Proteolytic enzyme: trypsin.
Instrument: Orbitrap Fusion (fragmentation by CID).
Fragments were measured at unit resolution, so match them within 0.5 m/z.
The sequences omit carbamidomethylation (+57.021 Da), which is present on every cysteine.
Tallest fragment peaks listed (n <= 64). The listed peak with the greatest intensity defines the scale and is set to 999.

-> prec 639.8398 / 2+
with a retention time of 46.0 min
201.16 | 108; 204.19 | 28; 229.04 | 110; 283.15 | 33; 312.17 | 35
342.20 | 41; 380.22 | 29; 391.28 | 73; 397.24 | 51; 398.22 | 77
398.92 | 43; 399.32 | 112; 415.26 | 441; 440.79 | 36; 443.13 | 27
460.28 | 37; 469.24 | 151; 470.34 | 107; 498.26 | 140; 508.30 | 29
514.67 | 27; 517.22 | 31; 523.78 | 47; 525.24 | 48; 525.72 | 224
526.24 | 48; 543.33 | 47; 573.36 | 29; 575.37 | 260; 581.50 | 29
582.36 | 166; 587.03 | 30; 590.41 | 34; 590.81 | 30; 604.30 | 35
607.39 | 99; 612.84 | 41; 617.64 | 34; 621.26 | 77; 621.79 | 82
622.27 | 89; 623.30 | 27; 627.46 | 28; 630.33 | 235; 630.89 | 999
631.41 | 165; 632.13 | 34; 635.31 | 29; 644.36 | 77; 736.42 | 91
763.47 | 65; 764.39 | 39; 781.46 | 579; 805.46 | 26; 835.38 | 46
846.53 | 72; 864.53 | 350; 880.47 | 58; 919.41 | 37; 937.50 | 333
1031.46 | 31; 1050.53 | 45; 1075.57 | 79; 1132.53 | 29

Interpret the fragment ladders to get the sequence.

The 2+ precursor ion, m/z 639.8398, has neutral mass 1277.665 Da.

The y series goes from the C-terminus, and its starting value is water plus a proton (19.018):
y2 204.19: +185.17 = a mass that would fit A + N, or G + K/Q
y4 415.26: +211.07 = a mass that would fit N + P
y5 543.33: +128.07 = K/Q
y6 644.36: +101.03 = T
y7 781.46: +137.10 = H
y8 880.47: +99.01 = V
y9 937.50: +57.03 = G
y10 1050.53: +113.03 = L/I
From the last y ion to the whole peptide (MH+): 228.14 = a mass that would fit D + L/I, or E + V, or M + P, or N + N

In the b series, reading runs from the N-terminus and begins at a proton (1.007):
b2 229.04: +228.03 = a mass that would fit D + L/I, or E + V, or M + P, or N + N
b3 342.20: +113.16 = L/I
b4 399.32: +57.12 = G
b5 498.26: +98.94 = V
b6 635.31: +137.05 = H
b7 736.42: +101.11 = T
b8 864.53: +128.11 = K/Q
b10 1075.57: +211.04 = a mass that would fit N + P
b11 1132.53: +56.96 = G
Difference between MH+ less water and the last b ion: 128.13 = K/Q

Sequence with mass gaps: {228.03}LGVHT(K/Q){211.04}G(K/Q). I and L are not distinguished.

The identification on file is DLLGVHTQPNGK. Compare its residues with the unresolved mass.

DL accounts for the 228.03 gap (calc. 228.111).
PN accounts for the 211.04 gap (calc. 211.096).
Whole peptide: calculated 1277.673 Da, measured 1277.665.

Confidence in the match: 99%
Interpreted peaks: precursor-H2O++ (630.89), y7 (781.46), y4 (415.26), b8 (864.53), y9 (937.50), y10++ (525.72), y11++ (582.36), y9++ (469.24), b5 (498.26), b4 (399.32), b2 (229.04), a2 (201.16), a6 (607.39), b7 (736.42), b10 (1075.57), y6 (644.36), y4-NH3 (398.22), y7++ (391.28), b8-H2O (846.53), y7-H2O (763.47), y8 (880.47), y4-H2O (397.24), y5-NH3 (526.24), y5 (543.33), y10 (1050.53), b3 (342.20), y9-H2O (919.41), y8++ (440.79), b6 (635.31), b11 (1132.53), y2 (204.19)